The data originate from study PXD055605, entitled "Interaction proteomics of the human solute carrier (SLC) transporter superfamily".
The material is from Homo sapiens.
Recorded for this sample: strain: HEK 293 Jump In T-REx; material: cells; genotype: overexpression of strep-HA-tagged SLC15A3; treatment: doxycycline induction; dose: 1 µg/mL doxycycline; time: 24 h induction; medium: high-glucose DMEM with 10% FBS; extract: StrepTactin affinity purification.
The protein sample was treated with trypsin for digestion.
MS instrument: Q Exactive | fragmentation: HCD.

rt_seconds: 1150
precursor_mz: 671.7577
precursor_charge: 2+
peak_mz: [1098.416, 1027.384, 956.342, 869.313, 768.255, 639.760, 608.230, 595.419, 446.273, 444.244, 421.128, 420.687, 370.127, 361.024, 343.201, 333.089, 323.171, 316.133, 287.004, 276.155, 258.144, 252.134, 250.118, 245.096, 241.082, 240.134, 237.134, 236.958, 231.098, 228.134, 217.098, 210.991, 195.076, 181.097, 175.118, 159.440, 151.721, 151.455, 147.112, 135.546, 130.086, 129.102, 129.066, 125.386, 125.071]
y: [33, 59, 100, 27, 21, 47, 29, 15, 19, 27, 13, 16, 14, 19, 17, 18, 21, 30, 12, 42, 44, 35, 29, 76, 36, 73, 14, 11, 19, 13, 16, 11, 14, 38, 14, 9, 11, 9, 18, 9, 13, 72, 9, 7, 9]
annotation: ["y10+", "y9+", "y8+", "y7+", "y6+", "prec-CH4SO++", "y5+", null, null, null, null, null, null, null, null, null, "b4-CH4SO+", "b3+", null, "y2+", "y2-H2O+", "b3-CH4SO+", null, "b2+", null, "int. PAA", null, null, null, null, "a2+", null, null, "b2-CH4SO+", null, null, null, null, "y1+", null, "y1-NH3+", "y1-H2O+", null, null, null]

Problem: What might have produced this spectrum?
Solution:
  M[Oxidation]PAASTC[Carbamidomethyl]C[Carbamidomethyl]GDEK | confident

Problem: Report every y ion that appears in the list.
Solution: y1, y2, y5, y6, y7, y8, y9 and y10.

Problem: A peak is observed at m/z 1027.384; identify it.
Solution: The peak at m/z 1027.384 belongs to y9+, i.e. the last 9 residues (ASTCCGDEK), charge 1+.

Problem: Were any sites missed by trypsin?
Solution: No missed cleavages.